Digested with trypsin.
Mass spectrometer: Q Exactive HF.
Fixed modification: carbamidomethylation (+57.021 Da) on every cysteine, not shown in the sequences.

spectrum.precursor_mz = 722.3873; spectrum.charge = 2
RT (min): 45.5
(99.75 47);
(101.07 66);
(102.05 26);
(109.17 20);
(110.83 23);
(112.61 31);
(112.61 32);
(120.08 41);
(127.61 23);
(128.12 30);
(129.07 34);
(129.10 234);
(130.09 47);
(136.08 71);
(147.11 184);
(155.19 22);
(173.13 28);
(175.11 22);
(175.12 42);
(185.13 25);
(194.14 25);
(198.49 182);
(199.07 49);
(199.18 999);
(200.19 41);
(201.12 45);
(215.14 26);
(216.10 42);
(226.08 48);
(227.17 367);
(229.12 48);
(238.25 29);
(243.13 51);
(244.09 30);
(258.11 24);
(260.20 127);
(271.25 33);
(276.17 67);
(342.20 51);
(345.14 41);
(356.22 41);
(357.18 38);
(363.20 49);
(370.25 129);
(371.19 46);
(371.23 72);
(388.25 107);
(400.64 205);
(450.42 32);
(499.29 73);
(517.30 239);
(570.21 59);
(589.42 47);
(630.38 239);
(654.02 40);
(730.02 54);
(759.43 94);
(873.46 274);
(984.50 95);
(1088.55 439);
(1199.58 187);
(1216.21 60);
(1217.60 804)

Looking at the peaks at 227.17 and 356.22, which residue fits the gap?
Here the gap is 129.05, a match for glutamate (E) with its residue mass of 129.04.

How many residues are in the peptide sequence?
The peptide is 12 residues long.

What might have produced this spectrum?
1. LIESQNELEQLK (0.99)

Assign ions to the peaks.
199.18 a2; 1217.60 y10; 1088.55 y9; 227.17 b2; 873.46 y7; 630.38 y5; 517.30 y4; 129.10 y1-H2O; 1199.58 y10-H2O; 147.11 y1; 370.25 y3-H2O; 260.20 y2; 388.25 y3; 984.50 y8-NH3; 759.43 y6; 499.29 y4-H2O; 371.23 y3-NH3; 101.07 imm Q; 243.13 int. IE; 226.08 int. NE-H2O; 130.09 y1-NH3; 371.19 int. LEQ; 216.10 int. SQ; 356.22 b3; 357.18 int. NEL; 244.09 int. NE; 102.05 imm E; 215.14 int. IE-CO; 258.11 int. EQ

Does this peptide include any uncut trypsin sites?
The peptide contains none.

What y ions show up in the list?
y1, y2, y3, y4, y5, y6, y7, y9 and y10.

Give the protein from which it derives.
non-specific serine/threonine protein kinase (A0A3Q0KN50), residues 506 to 517 (shared; other genes: 1).

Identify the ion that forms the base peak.
The identity of the m/z 199.18 peak is a2: the first 2 residues (LI), charge 1+, minus CO.